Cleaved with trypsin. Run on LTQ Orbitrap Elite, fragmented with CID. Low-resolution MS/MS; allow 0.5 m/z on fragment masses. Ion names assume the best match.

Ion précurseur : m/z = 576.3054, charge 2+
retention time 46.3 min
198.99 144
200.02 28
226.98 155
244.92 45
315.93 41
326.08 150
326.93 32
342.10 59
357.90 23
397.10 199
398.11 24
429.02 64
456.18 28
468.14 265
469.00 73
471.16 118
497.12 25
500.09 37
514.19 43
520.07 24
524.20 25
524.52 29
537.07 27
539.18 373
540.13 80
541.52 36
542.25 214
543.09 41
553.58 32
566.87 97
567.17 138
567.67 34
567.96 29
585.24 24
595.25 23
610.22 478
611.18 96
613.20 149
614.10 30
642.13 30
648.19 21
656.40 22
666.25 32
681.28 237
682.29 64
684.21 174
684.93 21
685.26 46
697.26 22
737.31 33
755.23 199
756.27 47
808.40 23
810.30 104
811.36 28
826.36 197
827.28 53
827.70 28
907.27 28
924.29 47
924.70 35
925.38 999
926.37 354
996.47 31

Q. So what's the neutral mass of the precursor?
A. The calculation (m/z − 1.00728) × 2 returns 1150.596 Da.

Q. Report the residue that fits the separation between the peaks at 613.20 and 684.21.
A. The step is 71.01; alanine (A) has residue mass 71.04 and matches it.

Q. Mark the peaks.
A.
326.08: y3 +VAH
397.10: y4 +A
468.14: y5 +A
539.18: y6 +A
610.22: y7 +A
681.28: y8 +A
810.30: y9 +E
925.38: y10 +D
342.10: b3 +LID
471.16: b4 +E
542.25: b5 +A
613.20: b6 +A
684.21: b7 +A
755.23: b8 +A
826.36: b9 +A
996.47: b11 +VA
907.27: y10-H2O
524.20: b5-H2O
595.25: b6-H2O
666.25: b7-H2O
737.31: b8-H2O
808.40: b9-H2O
198.99: a2
514.19: a5
585.24: a6
226.98: y2 or b2
567.17: prec-H2O^2
398.11: y4 M+1
469.00: y5 M+1
540.13: y6 M+1
543.09: b5 M+1
611.18: y7 M+1
614.10: b6 M+1
682.29: y8 M+1
756.27: b8 M+1
811.36: y9 M+1
827.28: b9 M+1
926.37: y10 M+1

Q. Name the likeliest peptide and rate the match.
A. LIDEAAAAAVAH
Match confidence: near certain, 99%
Not ruled out: none found

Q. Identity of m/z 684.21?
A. Assignment for m/z 684.21: b7, i.e. the first 7 residues (LIDEAAA), charge 1+.

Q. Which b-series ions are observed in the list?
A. b3, b4, b5, b6, b7, b8, b9 and b11.

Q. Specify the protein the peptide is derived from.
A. Sarcosine oxidase subunit beta (A4U53_05040, A0A179BH91, Rhizobium leguminosarum), residues 406 to 417 (not unique: other genes encoding it, 19).